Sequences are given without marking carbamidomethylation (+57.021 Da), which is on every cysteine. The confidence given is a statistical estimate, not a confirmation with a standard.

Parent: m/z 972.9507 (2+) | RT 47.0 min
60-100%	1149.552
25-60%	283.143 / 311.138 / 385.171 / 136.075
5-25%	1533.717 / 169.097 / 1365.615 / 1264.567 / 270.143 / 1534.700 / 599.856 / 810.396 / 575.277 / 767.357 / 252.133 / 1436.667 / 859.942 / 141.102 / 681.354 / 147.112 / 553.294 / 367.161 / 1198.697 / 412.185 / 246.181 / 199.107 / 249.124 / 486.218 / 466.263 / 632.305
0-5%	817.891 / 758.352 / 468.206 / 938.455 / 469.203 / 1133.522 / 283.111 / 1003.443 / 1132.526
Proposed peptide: YFTPATDPNQEQSGYVK, probability 99%
Formula: C87H125N21O30 | Calculated monoisotopic mass: 1943.8901 Da | Error: -1.7 ppm | Backbone bonds with an ion: 12 of 16 | Protein match: SH2 domain-containing protein (DPMN_079460, A0A9D3YT53) | Protein's organism: Dreissena polymorpha | Neutral mass: 1943.887 Da
Matched peaks:
m/z 147.112: y1 +K
m/z 246.181: y2 +V
m/z 466.263: y4 +GY
m/z 553.294: y5 +S
m/z 681.354: y6 +Q
m/z 810.396: y7 +E
m/z 938.455: y8 +Q
m/z 1149.552: y10 +PN
m/z 575.277: y10²⁺
m/z 1365.615: y12 +TD
m/z 1436.667: y13 +A
m/z 1533.717: y14 +P
m/z 767.357: y14²⁺
m/z 817.891: y15²⁺ +T
m/z 311.138: b2 +YF
m/z 412.185: b3 +T
m/z 1132.526: y10-NH3
m/z 758.352: y14-H2O²⁺
m/z 283.143: a2
m/z 141.102: int PA-CO
m/z 169.097: int PA
m/z 199.107: int TP
m/z 249.124: int FT
m/z 252.133: int TPA-H2O
m/z 270.143: int TPA
m/z 385.171: int PATD
m/z 469.203: int PNQE
m/z 136.075: immonium Y
m/z 1133.522: y10-NH3+i

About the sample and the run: The sample was prepared from Dreissena polymorpha. Digestion protease: trypsin. MS instrument: Q Exactive HF.